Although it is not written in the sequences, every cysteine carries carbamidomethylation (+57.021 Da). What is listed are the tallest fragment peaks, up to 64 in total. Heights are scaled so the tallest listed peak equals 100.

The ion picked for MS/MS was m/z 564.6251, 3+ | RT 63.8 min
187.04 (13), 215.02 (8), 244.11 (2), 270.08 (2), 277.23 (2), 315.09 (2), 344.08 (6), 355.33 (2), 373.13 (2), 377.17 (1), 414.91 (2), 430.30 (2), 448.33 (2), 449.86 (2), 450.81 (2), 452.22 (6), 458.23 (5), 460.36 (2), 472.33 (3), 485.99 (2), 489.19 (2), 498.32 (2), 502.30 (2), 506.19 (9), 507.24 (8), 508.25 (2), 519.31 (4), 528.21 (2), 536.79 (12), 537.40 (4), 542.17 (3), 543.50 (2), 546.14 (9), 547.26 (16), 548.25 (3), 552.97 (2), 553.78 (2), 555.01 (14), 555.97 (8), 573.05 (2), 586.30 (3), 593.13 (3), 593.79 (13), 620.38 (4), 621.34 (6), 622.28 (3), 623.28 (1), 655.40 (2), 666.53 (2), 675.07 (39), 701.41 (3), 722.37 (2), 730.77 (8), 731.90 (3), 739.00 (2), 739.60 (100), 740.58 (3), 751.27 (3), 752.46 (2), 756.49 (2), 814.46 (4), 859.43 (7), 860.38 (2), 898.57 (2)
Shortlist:
- DVEYIEDNKQGILR [99%]
Modified residues: none
Molecular formula: C73H118N20O26
Calculated monoisotopic mass: 1690.8526 Da
Intensity explained: 54%
From protein: Small ribosomal subunit protein uS8 (rpsH, A0A7V9ZA42)
Residues: 48-61
Protein's organism: Thermaerobacillus caldiproteolyticus
Order not fixed by the main ion series: D1-V2, N8-K9, G11-R14
Fragment matches:
739.60: y12^2
675.07: y11^2
187.04: a2
593.79: y10^2
536.79: y9^2
215.02: b2
344.08: b3
458.23: y4
620.38: b5
472.33: y8^2
586.30: y5
553.78: b9^2
414.91: y7^2

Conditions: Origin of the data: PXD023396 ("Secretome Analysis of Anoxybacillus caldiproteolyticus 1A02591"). Sampled organism(s): Thermaerobacillus caldiproteolyticus. Experimental condition: strain: 1A02591; material: culture supernatant (secretome); medium: casein medium (0.3% casein, 0.2% yeast extract, artificial seawater, pH 7.5); time: 12 h growth at 55°C; extract: TCA/acetone precipitated proteins, trypsin digest; genome: JAEILW000000000. Enzymatic digestion was performed using trypsin. MS/MS on LTQ Orbitrap Elite, fragmentation by CID. Expect fragment mass errors of up to 0.5 m/z.